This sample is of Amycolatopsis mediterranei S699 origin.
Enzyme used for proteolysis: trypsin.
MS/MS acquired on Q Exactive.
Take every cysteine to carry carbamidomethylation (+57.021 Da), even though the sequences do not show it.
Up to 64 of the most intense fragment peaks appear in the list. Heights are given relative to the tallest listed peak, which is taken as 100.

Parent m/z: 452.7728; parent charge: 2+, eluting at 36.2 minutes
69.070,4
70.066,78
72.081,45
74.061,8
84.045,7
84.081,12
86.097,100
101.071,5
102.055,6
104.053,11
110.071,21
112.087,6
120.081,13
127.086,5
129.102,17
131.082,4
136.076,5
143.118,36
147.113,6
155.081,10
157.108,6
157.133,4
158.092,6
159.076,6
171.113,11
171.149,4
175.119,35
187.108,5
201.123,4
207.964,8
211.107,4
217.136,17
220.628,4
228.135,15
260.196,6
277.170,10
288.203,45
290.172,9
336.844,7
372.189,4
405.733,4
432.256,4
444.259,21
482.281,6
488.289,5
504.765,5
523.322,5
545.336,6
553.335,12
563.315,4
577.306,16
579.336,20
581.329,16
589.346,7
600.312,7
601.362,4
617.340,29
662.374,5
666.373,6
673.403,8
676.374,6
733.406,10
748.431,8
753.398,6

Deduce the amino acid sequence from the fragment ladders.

The precursor's neutral mass is 903.531 Da, given m/z 452.7728 and charge 2+.

For the y series, read from the C-terminus and start from water plus a proton (19.018):
y1 175.119: +156.101 = R
y2 288.203: +113.084 = L/I
y 601.362: +313.159 = a stretch of undetermined residues
y 748.431: +147.069 = F
Interval from the last y ion to the full peptide (MH+): 156.11 = R

Beginning at a proton (1.007), read the b ions from the N-terminus:
b 488.289: +487.282 = a stretch of undetermined residues
b 617.340: +129.051 = E
From the last b ion up to MH+ less water: 269.19 = a gap, perhaps L/I + R

Across the two ladders, b 488.289 to the complement of y 601.362: 184.11 = a gap, perhaps A + L/I

So far the sequence reads RF{184.11}ELR, with masses in place of the unread parts. Each L may be isoleucine.

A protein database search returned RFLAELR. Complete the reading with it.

184.11: LA, 184.121 by calculation
The peptide's calculated mass is 903.529 Da.

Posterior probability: 98%
Marked peaks: y1 at 175.119, y2 at 288.203, y5 at 601.362, y6 at 748.431, b4 at 488.289, b5 at 617.340, y1-H2O at 157.108, y1-NH3 at 158.092, b5-NH3 at 600.312, a5 at 589.346, p-NH3^2 at 444.259, immonium E-H2O at 84.045, immonium L/I at 86.097, immonium E at 102.055, immonium R-NH3 at 112.087, immonium F at 120.081